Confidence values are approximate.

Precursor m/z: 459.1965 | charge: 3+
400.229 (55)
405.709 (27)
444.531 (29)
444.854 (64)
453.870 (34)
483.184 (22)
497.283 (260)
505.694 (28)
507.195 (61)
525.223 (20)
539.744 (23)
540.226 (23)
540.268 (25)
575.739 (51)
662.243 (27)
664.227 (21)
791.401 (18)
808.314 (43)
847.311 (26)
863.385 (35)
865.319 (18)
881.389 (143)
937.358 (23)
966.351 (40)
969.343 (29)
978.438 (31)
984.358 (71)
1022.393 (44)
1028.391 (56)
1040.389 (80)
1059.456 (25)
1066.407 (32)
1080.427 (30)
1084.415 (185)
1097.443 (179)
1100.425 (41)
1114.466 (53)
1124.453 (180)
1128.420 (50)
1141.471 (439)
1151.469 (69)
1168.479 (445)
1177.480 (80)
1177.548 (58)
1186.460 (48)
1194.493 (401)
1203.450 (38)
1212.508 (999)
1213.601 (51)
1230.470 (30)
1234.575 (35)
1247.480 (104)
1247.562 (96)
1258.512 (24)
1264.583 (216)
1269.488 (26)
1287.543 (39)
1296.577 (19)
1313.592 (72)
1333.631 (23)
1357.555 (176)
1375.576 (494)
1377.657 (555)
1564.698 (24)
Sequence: YALYDATYETK, carrying a calcium ion in place of two protons (+37.947 Da) at an undetermined site (prob. 0.90)
Peak assignments: 540.268 is y4, 865.319 is y7, 1028.391 is y8, 1141.471 is y9, 1212.508 is y10, 664.227 is b5, 1128.420 is b9, 847.311 is y7-18, 505.694 is y8-18^2, 1124.453 is y9-17, 1194.493 is y10-18, 1100.425 is a9, 1375.576 is prec

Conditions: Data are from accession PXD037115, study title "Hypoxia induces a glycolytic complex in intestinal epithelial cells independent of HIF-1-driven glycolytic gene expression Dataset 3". This one is from Homo sapiens. Protein cleavage by trypsin. Note that the instrument was Q Exactive. Peaks come from MaxQuant's processed lists, in which most multiply charged fragments are given as 1+.